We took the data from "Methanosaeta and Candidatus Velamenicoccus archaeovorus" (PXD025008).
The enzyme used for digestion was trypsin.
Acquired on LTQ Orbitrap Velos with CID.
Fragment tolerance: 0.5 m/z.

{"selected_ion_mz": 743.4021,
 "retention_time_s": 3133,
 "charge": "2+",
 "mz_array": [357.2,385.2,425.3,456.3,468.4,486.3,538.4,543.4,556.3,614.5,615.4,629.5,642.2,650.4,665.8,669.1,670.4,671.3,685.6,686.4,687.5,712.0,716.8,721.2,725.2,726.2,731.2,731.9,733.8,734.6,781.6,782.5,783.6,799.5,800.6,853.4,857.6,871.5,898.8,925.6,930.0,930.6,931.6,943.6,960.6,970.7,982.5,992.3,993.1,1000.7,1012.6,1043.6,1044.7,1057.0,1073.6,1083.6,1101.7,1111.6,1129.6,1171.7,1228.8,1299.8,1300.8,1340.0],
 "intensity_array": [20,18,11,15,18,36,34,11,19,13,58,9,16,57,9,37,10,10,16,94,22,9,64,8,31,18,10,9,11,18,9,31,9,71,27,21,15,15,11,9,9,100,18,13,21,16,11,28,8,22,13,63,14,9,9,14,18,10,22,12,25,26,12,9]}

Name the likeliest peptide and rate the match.
* SVAGQLMIAEEPLK (prob. 99%)

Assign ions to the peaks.
y(3) at 357.2 | b(5)-H2O at 425.3 | y(4)-H2O at 468.4 | y(4) at 486.3 | b(6)-H2O at 538.4 | b(6) at 556.3 | y(5) at 615.4 | y(12)²⁺ at 650.4 | y(6) at 686.4 | p-H2O²⁺ at 734.6 | b(8)-H2O or y(7)-NH3 at 782.5 | y(7) at 799.5 | b(9)-H2O at 853.4 | b(9) at 871.5 | y(8) at 930.6 | y(8) M+1 at 931.6 | b(10)-H2O at 982.5 | b(10) at 1000.7 | y(9) at 1043.6 | y(9) M+1 at 1044.7 | a(11) at 1101.7 | b(11)-H2O at 1111.6 | b(11) at 1129.6 | y(10) at 1171.7 | y(11) at 1228.8 | y(12) at 1299.8 | y(12) M+1 at 1300.8

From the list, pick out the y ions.
y3, y4, y5, y6, y7, y8, y9, y10, y11 and y12.

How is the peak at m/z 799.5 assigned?
That's y(7) at m/z 799.5, in other words the last 7 residues (IAEEPLK), charge 1+.

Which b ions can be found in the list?
b6, b9, b10 and b11.

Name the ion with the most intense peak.
m/z 930.6 is y(8): the last 8 residues (MIAEEPLK), charge 1+.